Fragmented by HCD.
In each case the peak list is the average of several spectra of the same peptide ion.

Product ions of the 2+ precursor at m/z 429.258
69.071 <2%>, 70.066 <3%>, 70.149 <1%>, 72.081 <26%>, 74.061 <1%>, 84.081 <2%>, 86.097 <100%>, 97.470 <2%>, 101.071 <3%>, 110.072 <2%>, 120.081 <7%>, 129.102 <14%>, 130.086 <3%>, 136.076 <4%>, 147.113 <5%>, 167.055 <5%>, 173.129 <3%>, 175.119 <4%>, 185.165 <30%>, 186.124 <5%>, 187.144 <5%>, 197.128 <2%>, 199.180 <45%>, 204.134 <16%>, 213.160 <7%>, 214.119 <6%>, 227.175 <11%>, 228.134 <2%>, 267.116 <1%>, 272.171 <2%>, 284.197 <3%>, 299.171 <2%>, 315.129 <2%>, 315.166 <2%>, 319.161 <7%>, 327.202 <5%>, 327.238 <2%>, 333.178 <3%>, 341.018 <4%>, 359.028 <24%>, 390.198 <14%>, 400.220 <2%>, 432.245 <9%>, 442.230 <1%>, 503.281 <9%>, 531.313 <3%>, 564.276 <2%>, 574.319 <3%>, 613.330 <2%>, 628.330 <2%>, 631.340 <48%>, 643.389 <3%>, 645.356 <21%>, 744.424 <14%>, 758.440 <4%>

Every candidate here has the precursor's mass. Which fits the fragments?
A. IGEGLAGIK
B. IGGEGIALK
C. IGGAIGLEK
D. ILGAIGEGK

Final answer: D, ILGAIGEGK. b and y ion matches: 2 for A, 3 for B, 4 for C and 10 for D.

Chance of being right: 99%
Fragment matches: 147.113 y1, 204.134 y2, 333.178 y3, 390.198 y4, 503.281 y5, 574.319 y6, 631.340 y7, 744.424 y8, 227.175 b2, 284.197 b3, 129.102 y1-18, 130.086 y1-17, 186.124 y2-18, 315.166 y3-18, 613.330 y7-18, 199.180 a2, 299.171 internal GAIG, 84.081 imm. K-17, 86.097 imm. L/I